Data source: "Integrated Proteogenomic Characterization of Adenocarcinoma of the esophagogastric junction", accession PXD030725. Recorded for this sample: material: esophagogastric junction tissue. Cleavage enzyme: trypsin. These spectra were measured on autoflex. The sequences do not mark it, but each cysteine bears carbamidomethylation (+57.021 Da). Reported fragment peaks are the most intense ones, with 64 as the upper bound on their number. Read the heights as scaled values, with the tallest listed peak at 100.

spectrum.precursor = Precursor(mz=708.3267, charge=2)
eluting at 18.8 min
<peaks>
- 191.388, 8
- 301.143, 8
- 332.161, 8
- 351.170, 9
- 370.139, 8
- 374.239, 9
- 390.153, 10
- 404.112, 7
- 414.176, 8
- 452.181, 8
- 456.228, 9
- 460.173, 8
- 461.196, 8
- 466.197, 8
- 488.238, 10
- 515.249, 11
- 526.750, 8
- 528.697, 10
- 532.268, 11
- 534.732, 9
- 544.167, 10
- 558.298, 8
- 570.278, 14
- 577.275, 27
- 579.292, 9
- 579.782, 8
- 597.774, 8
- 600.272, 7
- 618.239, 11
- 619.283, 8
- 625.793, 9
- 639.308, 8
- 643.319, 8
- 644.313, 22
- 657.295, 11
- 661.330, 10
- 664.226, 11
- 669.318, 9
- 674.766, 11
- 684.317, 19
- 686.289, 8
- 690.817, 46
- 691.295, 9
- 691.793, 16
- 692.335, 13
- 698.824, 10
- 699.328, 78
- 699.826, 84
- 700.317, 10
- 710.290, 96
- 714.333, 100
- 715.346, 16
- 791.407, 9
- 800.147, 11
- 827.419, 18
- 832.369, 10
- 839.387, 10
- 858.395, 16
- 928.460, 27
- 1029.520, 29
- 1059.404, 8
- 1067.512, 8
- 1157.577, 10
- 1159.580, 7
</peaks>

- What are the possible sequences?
  EEQTTLHLECR
Confidence in the match: 99%

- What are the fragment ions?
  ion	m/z
y7-NH3++	456.228
y9-H2O++	570.278
y4	577.275
y9++	579.292
b6-H2O	684.317
prec-H2O++	699.328
prec-NH3++	699.826
y5	714.333
y6	827.419
b7	839.387
y7	928.460
y8	1029.520
y9	1157.577

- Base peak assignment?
  The signal at m/z 714.333 corresponds to y5, namely the last 5 residues (HLECR), charge 1+.

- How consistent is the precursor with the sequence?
  Expected m/z 708.3328; deviation -8.6 ppm.

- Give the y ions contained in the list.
  y4, y5, y6, y7, y8 and y9.